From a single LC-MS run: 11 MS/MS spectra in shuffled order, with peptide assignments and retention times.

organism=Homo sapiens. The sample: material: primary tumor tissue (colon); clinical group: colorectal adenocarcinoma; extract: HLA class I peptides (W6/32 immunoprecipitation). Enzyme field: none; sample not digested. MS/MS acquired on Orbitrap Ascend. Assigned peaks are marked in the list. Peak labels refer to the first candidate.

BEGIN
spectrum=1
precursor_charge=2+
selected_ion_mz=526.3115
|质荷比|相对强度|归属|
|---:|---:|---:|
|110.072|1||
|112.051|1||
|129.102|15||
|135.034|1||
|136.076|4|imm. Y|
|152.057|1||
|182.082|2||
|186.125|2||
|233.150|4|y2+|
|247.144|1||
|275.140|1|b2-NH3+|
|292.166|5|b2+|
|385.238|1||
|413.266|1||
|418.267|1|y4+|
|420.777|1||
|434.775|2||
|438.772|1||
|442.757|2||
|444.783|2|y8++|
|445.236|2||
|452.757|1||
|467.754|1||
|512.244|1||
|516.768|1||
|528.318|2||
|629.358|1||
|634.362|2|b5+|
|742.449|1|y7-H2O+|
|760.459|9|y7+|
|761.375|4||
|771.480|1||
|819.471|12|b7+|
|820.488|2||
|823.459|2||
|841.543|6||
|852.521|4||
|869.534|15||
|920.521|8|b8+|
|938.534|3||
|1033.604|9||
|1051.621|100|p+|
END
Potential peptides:
1) YKKDVGKTL - secure, 98%
Elution time: 18.3 minutes

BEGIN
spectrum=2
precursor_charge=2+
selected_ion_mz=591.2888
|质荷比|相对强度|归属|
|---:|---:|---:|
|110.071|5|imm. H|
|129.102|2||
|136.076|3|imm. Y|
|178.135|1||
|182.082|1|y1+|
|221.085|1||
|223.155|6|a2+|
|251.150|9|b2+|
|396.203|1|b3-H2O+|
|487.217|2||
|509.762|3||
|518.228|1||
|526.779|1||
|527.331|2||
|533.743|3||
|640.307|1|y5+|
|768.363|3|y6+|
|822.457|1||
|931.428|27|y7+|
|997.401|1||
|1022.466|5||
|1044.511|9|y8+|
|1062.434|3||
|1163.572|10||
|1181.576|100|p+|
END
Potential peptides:
1) HLYQNTRSY - secure, 99%
Elution time: 28.0 minutes

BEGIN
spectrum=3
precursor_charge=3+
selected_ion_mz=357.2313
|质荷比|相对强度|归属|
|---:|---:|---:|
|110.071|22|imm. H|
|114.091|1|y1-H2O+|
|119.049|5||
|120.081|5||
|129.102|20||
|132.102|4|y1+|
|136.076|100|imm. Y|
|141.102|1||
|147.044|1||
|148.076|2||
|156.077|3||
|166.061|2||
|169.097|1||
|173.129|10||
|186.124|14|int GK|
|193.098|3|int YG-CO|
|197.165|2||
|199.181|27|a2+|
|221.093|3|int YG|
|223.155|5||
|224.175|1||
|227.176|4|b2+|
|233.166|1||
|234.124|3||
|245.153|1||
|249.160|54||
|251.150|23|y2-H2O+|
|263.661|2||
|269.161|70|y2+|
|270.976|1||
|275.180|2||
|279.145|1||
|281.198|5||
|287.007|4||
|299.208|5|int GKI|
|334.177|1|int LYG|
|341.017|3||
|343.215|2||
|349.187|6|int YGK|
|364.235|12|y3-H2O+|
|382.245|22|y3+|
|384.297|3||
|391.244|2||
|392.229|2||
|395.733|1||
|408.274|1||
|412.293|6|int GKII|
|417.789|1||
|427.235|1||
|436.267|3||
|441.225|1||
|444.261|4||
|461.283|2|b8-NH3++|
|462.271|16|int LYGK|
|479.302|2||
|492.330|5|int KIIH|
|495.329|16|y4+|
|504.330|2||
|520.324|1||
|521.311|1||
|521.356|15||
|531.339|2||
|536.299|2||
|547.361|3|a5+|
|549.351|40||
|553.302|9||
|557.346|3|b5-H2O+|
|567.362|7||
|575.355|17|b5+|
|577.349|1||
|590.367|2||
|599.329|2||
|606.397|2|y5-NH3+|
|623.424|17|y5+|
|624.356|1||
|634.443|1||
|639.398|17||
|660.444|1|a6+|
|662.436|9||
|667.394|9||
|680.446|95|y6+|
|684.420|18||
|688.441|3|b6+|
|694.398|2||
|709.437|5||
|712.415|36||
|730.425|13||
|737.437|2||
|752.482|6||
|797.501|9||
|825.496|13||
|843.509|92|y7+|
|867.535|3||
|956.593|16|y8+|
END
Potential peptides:
1) ILYGKIIHL - secure, 99%
Elution time: 82.7 minutes

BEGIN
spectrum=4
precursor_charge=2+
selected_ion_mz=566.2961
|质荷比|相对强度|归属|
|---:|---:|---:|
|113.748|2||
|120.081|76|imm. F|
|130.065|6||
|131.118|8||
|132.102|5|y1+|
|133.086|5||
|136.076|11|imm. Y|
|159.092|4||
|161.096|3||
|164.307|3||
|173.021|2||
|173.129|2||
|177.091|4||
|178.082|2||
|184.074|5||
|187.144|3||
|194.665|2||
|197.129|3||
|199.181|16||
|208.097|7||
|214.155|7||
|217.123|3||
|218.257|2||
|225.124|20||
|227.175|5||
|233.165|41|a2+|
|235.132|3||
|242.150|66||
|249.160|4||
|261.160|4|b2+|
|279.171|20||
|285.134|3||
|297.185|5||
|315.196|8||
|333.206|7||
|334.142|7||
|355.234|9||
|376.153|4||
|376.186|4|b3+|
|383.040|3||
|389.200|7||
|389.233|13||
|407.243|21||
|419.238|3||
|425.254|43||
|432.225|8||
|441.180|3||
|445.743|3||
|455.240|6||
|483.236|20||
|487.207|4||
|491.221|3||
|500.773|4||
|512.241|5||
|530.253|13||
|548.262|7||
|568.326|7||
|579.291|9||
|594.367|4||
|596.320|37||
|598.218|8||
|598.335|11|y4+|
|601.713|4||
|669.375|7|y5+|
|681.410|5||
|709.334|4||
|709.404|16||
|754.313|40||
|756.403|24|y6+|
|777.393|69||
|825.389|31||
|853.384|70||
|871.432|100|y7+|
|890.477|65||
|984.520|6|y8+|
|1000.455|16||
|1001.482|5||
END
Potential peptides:
1) FLDSAYFRL - secure, 98%
Elution time: 108.2 minutes

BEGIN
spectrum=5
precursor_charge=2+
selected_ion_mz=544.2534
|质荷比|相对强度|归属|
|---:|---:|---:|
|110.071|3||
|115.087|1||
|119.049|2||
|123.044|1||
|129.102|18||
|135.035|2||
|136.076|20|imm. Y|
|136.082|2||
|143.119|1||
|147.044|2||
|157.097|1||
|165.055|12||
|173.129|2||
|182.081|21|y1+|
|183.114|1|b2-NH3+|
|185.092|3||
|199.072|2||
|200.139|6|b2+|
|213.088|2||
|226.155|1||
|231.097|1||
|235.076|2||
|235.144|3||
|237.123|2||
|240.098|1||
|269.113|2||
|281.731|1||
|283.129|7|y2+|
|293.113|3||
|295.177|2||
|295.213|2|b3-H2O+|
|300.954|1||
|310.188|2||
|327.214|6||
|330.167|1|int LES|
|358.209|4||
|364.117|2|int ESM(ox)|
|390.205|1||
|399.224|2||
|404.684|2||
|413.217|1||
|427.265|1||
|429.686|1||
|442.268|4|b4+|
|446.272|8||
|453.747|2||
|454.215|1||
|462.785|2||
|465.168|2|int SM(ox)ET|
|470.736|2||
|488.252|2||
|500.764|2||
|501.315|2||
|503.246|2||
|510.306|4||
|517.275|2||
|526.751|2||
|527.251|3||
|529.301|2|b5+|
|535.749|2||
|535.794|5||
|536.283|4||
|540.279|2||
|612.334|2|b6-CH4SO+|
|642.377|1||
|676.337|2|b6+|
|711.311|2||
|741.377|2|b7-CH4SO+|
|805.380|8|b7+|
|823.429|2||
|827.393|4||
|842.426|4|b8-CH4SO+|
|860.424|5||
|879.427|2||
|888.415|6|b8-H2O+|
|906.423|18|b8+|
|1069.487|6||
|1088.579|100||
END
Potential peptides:
1) AKLESM(ox)ETY - secure, 99%
Elution time: 31.5 minutes

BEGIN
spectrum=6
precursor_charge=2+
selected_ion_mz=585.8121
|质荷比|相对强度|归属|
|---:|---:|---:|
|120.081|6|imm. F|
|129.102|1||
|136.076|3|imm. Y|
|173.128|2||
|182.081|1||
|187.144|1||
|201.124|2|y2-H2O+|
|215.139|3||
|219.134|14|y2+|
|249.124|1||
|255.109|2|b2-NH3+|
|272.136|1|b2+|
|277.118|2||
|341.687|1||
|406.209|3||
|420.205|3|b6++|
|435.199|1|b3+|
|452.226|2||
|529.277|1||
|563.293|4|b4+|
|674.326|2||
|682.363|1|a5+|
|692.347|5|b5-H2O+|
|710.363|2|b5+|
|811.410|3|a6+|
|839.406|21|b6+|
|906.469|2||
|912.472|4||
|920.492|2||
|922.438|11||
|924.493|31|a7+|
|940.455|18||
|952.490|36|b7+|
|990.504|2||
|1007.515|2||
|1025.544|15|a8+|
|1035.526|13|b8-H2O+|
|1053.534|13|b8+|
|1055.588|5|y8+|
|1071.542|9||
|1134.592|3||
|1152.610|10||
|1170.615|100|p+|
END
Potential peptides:
1) DRYKFEITV - secure, 99%
Elution time: 80.6 minutes

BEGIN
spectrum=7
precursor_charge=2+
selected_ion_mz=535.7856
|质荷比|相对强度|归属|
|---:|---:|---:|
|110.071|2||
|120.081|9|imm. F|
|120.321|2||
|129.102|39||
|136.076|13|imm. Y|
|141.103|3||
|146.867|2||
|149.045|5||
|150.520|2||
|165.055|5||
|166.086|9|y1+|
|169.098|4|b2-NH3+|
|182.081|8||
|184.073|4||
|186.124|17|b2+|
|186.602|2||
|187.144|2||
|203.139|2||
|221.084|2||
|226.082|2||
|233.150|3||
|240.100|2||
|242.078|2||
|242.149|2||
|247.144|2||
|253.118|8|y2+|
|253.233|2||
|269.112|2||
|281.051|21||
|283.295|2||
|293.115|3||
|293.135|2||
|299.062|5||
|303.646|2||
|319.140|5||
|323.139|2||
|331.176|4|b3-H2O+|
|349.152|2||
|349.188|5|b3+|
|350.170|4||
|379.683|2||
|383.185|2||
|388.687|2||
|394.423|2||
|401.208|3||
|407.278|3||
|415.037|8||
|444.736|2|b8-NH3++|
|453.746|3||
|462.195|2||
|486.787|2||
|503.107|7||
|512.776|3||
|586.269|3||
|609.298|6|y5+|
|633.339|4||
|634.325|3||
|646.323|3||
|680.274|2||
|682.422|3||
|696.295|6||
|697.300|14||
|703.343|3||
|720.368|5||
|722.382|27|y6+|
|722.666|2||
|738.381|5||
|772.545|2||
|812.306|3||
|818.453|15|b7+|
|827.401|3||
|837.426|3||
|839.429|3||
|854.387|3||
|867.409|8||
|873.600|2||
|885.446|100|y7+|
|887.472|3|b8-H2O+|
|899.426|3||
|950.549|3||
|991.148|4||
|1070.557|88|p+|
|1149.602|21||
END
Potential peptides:
1) GKYLRAESF - secure, 98%
Elution time: 47.9 minutes

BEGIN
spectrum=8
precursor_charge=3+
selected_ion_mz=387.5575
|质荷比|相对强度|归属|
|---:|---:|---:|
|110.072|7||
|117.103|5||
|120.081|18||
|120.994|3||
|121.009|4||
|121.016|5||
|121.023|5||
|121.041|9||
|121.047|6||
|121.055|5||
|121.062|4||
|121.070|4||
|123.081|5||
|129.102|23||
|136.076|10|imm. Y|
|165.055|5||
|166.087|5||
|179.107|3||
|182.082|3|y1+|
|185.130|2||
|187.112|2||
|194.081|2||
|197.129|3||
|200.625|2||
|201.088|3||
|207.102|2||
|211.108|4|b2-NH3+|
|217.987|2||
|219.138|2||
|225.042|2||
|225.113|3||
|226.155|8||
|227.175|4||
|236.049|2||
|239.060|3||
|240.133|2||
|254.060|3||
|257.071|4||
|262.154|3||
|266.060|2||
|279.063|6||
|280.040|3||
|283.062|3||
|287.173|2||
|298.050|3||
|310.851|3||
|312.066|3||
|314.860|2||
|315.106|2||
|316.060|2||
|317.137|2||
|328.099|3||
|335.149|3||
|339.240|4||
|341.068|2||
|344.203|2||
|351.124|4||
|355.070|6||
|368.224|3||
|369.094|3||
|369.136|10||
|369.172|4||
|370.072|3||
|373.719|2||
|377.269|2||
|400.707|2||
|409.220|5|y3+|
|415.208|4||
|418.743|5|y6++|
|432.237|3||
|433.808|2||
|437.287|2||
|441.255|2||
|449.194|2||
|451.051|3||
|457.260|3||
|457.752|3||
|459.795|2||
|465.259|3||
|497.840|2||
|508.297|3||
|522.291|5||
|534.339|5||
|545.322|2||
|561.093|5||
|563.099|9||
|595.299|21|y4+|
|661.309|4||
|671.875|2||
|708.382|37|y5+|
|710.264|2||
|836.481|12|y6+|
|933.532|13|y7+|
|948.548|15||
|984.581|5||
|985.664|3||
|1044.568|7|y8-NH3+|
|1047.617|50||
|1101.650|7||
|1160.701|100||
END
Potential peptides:
1) VQPKLWARY - secure, 99%
Elution time: 61.6 minutes

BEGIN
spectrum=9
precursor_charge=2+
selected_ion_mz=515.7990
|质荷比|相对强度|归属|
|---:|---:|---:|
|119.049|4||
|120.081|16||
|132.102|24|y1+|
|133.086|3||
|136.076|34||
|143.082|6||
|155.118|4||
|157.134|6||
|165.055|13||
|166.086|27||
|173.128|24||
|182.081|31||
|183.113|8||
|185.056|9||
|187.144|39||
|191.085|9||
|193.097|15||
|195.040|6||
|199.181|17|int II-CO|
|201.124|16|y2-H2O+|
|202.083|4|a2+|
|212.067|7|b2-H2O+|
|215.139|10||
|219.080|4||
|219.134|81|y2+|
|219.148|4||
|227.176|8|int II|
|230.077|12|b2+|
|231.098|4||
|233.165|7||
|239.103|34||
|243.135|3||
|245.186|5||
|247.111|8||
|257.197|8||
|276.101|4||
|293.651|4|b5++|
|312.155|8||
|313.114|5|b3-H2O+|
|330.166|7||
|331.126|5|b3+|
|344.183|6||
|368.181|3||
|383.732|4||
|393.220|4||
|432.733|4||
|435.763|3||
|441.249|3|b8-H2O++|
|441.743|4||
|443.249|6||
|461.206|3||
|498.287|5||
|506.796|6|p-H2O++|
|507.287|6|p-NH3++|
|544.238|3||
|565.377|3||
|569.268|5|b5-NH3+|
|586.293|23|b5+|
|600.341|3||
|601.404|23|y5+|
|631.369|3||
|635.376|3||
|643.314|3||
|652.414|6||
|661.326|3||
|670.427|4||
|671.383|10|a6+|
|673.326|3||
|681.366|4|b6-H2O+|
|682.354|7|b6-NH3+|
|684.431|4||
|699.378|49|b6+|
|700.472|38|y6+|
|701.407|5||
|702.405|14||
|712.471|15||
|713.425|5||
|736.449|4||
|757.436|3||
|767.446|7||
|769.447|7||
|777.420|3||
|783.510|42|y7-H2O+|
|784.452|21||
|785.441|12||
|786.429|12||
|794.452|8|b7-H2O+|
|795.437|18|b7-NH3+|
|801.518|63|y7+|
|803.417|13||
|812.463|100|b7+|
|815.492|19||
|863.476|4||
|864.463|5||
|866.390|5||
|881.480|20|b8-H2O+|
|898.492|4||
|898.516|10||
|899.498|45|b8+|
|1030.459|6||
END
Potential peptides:
1) DNTVRIISL - secure, 99%
Elution time: 83.6 minutes

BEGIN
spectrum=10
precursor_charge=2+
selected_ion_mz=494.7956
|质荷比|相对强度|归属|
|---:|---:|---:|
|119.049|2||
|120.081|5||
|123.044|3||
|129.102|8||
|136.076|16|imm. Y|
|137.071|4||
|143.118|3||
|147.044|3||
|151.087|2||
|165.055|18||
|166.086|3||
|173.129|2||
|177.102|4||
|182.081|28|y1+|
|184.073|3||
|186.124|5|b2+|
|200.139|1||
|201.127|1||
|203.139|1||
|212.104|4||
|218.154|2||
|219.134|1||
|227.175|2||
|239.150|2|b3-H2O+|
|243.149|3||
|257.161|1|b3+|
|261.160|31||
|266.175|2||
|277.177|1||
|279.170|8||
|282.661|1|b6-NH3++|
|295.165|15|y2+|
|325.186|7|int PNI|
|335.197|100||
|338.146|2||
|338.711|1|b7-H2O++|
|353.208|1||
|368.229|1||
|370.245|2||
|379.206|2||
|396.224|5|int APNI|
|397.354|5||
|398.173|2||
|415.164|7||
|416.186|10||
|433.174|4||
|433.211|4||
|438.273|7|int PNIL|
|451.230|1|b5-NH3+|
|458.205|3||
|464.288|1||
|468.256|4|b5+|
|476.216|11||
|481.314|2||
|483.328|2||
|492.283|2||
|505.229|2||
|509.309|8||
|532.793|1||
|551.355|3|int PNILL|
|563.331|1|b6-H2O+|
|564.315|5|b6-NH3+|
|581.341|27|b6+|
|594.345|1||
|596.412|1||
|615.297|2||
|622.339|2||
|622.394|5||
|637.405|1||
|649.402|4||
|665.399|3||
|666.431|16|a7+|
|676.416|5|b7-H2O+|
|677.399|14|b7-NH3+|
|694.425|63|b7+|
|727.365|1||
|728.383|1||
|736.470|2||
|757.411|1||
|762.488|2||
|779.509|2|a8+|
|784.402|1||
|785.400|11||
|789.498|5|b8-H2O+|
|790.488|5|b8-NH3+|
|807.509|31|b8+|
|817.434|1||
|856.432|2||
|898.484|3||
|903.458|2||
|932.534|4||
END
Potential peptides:
1) GKAPNILLY - secure, 99%
Elution time: 78.9 minutes

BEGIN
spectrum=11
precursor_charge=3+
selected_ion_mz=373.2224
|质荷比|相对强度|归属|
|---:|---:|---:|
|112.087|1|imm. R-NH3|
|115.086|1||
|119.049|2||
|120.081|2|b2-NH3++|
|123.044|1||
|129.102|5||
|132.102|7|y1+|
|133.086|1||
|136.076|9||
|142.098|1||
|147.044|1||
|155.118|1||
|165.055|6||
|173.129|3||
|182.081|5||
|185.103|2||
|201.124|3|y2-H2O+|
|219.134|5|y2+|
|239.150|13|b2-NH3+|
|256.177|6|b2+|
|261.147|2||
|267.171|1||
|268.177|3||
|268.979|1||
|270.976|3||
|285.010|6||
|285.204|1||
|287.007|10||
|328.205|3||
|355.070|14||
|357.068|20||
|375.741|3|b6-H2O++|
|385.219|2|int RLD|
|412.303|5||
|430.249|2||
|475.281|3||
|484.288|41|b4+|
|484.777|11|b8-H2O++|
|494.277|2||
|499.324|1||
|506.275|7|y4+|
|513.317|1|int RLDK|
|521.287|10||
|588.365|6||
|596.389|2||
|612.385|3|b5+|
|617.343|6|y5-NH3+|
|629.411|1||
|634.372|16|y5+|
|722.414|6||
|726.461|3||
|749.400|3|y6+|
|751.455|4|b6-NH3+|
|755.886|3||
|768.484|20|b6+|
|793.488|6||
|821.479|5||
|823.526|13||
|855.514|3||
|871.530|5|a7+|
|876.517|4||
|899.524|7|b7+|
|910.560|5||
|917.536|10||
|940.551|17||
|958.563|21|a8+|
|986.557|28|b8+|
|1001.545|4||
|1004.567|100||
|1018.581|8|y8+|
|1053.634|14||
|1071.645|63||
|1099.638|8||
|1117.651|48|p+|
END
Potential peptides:
1) VRLDKRMSL - secure, 99%
Elution time: 46.9 minutes